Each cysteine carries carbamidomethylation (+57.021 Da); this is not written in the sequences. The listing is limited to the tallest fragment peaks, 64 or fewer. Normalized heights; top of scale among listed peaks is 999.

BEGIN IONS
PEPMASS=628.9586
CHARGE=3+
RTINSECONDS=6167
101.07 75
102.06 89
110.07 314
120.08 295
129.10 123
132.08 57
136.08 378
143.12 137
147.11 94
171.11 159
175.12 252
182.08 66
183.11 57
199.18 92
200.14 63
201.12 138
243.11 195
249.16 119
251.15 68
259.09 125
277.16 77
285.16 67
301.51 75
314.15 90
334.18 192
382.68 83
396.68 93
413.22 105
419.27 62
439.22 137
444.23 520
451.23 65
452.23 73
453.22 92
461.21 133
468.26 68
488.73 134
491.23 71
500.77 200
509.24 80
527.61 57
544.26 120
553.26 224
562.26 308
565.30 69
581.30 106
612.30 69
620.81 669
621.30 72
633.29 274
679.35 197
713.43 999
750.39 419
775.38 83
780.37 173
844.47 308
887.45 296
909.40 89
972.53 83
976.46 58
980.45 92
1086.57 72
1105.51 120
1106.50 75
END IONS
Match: GDYHRYLAEFATGNDR - 99%
Modifications: none
Monoisotopic mass: 1883.8551 Da
Mass error: -0.6 ppm
Matched intensity: 32%
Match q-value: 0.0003
Observed mass: 1883.854 Da
Order not fixed by the main ion series: G1-Y3, H4-Y6, G13-D15
Annotation:
136.08	imm(Y)
110.07	imm(H)
562.26	y5+
120.08	imm(F)
633.29	y6+
175.12	y1+
553.26	b9++
780.37	y7+
488.73	b8++
461.21	y4+
544.26	y5-H2O+
1105.51	b9+
396.68	b6++
980.45	y9+
453.22	b7++
909.40	y8+
102.06	imm(E)
775.38	y13++
976.46	b8+
Likely co-fragmented peptide: VANQMPSLLQR (2+), giving b2+ 171.11, b3+ 285.16, b4+ 413.22, y6+ 713.43, y7+ 844.47, y8+ 972.53

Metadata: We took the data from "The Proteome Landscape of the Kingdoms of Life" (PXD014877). Experimental condition: organism: Gallus gallus; fraction: high-pH fraction 7. The peptides come from proteins digested with trypsin. The instrument was Q Exactive, and the fragmentation method was HCD.